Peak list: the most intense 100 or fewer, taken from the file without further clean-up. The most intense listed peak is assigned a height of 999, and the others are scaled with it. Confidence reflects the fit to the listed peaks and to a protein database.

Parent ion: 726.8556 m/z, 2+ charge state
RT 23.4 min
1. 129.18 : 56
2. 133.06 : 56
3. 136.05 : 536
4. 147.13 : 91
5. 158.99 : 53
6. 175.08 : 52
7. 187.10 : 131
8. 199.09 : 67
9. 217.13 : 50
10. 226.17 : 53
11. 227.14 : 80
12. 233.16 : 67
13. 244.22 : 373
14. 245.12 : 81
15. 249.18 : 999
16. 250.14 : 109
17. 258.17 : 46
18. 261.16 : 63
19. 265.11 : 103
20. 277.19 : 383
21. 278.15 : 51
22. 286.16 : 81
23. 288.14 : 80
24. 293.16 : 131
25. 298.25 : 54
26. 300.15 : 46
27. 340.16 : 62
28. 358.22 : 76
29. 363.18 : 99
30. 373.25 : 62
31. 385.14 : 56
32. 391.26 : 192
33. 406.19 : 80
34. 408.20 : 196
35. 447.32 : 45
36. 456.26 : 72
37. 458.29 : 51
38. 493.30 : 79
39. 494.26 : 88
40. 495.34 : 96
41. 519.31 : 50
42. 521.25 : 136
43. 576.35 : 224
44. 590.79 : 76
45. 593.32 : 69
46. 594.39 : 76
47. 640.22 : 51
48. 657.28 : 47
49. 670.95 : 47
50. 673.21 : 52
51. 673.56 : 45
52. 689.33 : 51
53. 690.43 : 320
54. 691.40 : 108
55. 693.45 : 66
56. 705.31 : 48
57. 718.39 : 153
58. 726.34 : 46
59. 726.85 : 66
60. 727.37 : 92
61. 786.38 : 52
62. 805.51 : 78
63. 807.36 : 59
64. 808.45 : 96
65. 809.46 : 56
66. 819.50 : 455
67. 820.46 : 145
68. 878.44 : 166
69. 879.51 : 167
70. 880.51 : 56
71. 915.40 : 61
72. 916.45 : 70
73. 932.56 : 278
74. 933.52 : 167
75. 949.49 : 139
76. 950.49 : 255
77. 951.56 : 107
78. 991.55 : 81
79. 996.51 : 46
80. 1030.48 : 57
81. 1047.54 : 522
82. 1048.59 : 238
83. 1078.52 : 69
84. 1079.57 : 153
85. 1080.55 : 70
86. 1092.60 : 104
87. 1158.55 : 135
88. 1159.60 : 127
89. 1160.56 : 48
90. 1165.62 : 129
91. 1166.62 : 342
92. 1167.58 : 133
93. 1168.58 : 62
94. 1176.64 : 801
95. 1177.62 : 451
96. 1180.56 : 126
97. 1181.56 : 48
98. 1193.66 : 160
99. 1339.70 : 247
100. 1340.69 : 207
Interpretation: IYEDLENGQFPK (prob. 0.99)
Mods: none; Formula: C66H97N15O22; Calculated monoisotopic mass: 1451.6933 Da; Precursor mass error: +2.3 ppm; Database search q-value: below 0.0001; Protein: Type 2 DNA topoisomerase 6 subunit A (top6A, A9A3P1); Protein's organism: Nitrosopumilus maritimus
Ion assignments:
147.13: y1
244.22: y2
391.26: y3
519.31: y4
576.35: y5
690.43: y6
819.50: y7
932.56: y8
1047.54: y9
1176.64: y10
1339.70: y11
277.19: b2
406.19: b3
521.25: b4
129.18: y1-H2O
226.17: y2-H2O
227.14: y2-NH3
373.25: y3-H2O
1030.48: y9-NH3
916.45: b8-H2O
249.18: a2
493.30: a4
136.05: Imm-Y
691.40: y6 isotope
820.46: y7 isotope
933.52: y8 isotope
1048.59: y9 isotope
1177.62: y10 isotope
1340.69: y11 isotope

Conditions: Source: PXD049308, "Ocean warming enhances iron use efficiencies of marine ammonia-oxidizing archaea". Taxonomy: Nitrosopumilus maritimus SCM1. Conditions of this sample: strain: SCM1; material: whole cells; medium: trace metal clean medium with 1 mM ammonia. Protein cleavage by trypsin. These spectra were measured on Orbitrap Fusion. Low-resolution MS/MS; allow 0.5 m/z on fragment masses.